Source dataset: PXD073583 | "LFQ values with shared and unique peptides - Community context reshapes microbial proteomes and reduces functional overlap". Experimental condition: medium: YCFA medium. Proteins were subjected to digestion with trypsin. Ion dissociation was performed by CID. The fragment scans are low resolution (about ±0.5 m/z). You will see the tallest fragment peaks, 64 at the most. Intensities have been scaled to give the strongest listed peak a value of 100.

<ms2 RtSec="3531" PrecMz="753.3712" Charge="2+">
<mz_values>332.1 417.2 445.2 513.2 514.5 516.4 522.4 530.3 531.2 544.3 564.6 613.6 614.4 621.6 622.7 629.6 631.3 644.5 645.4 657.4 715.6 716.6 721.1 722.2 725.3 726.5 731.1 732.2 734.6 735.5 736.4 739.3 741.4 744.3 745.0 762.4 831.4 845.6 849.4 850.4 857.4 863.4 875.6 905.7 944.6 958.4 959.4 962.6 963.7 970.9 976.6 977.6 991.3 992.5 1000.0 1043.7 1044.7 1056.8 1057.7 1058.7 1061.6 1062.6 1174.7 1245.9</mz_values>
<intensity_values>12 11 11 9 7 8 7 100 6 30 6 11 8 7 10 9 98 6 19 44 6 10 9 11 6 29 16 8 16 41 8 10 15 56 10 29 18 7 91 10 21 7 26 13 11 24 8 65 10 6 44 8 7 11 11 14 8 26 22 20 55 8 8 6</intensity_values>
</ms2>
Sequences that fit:
1. MEAIVLSMTPEER [very high, 99%]
Chemical formula: C63H108N16O22S2
Precursor mass error: +0.9 ppm
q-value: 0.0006
Protein match: Signal recognition particle protein (ffh, A0A1M5TCE0)
Protein positions: 377-389
Taxon: Butyrivibrio fibrisolvens
Marked peaks: b3 at 332.1, a4 at 417.2, b4 at 445.2, a5 at 516.4, y9-H2O^2+ at 522.4, y4 at 530.3, y4 iso1 at 531.2, b5 at 544.3, y5 at 631.3, b6 at 657.4, b7-H2O at 726.5, precursor-H2O^2+ at 744.3, y6 at 762.4, y7-H2O at 831.4, y7 at 849.4, y7 iso1 at 850.4, b8-H2O at 857.4, b8 at 875.6, y8 at 962.6, y8 iso1 at 963.7, b9 at 976.6, b9 iso1 at 977.6, y9 at 1061.6, y9 iso1 at 1062.6